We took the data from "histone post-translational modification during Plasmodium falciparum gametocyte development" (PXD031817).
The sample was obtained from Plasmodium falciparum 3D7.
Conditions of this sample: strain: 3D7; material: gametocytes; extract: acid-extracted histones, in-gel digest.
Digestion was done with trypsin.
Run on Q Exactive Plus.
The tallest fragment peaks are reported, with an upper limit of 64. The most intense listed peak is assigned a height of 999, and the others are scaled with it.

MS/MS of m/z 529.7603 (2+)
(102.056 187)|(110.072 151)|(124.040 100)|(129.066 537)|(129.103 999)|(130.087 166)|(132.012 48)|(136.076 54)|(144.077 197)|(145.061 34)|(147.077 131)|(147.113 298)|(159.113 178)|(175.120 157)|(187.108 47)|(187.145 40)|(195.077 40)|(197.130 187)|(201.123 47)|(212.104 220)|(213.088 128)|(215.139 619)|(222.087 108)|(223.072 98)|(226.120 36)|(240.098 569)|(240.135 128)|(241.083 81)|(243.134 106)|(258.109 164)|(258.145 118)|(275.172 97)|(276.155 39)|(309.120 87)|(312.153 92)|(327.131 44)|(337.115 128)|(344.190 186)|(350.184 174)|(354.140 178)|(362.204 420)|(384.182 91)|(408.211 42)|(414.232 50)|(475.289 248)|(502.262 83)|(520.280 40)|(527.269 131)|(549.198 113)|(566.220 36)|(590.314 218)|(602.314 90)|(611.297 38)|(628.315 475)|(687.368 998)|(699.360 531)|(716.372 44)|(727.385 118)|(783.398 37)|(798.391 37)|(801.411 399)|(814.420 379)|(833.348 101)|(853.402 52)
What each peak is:
147.113,y_1
275.172,y_2
362.204,y_3
475.289,y_4
590.314,y_5
687.368,y_6
344.190,y_6²⁺
801.411,y_7
258.109,b_2
129.103,y_1-H2O
130.087,y_1-NH3
258.145,y_2-NH3
783.398,y_7-H2O
240.098,b_2-H2O
241.083,b_2-NH3
354.140,b_3-H2O
566.220,b_5-H2O
102.056,a_1
327.131,internal NPD
Possible sequences:
1) EQNPDLSQK - confident
PTMs: none | Elemental formula: C43H71N13O18 | Calculated monoisotopic mass: 1057.5040 Da | Precursor error: +1.9 ppm | Matched intensity: 46% | Bond coverage: 7 of 8 | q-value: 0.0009 | From protein: Parasitophorous vacuolar protein 1 (PF3D7_1129100, Q8II72) | Residues: 196-204 | Protein's organism: Plasmodium falciparum | Observed mass: 1057.506 Da